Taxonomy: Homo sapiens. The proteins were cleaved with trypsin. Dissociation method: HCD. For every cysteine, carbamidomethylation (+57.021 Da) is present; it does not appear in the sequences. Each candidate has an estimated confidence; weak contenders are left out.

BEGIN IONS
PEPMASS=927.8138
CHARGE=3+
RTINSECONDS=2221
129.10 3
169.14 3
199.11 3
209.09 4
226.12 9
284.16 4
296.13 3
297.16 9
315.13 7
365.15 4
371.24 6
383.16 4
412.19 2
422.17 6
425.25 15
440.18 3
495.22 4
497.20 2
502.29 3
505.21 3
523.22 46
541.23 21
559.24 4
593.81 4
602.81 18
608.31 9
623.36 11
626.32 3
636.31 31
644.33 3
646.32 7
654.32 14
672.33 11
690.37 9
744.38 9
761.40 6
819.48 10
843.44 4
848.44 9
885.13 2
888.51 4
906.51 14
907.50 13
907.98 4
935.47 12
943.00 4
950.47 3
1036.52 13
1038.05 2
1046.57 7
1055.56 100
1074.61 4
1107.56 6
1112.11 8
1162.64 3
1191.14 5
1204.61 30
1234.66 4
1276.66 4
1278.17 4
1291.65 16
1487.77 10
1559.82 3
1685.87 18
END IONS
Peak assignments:
m/z 199.11: a2
m/z 209.09: b2-H2O
m/z 226.12: internal PQ
m/z 284.16: internal PVS
m/z 296.13: b3-H2O
m/z 297.16: internal PQA
m/z 371.24: y3
m/z 383.16: b4-H2O
m/z 425.25: internal PQAK
m/z 440.18: b5-H2O
m/z 502.29: y4
m/z 541.23: b6-H2O
m/z 559.24: b6
m/z 593.81: y12-H2O 2+
m/z 602.81: y12 2+
m/z 623.36: internal PQAKPT
m/z 644.33: a7
m/z 646.32: y13 2+
m/z 654.32: b7-H2O
m/z 672.33: b7
m/z 690.37: y6
m/z 744.38: y15 2+
m/z 761.40: y7
m/z 843.44: y17 2+
m/z 848.44: y8
m/z 935.47: y9
m/z 943.00: y19 2+
m/z 950.47: b10-H2O
m/z 1036.52: y10
m/z 1046.57: y21-H2O 2+
m/z 1055.56: y21 2+
m/z 1107.56: y11
m/z 1112.11: y22 2+
m/z 1162.64: y23 2+
m/z 1191.14: y24 2+
m/z 1204.61: y12
m/z 1234.66: y25 2+
m/z 1276.66: b13-H2O
m/z 1278.17: y26 2+
m/z 1291.65: y13
m/z 1487.77: y15
m/z 1559.82: b16-H2O
m/z 1685.87: y17
Suggested sequence: EPSSGTIPQAKPTPVSPATSSASTMPVR [99%]
Modified residues: none; Calculated monoisotopic mass: 2780.4015 Da; Precursor mass error: +6.5 ppm; From protein: Tumor necrosis factor receptor superfamily member 8 (TNFRSF8, P28908); Position in protein: 168-195; Neutral mass: 2780.420 Da; Order taken from the database: E1-P2, P8-Q9, A10-K11, P12-T13, P14-V15, S23-T24, P26-R28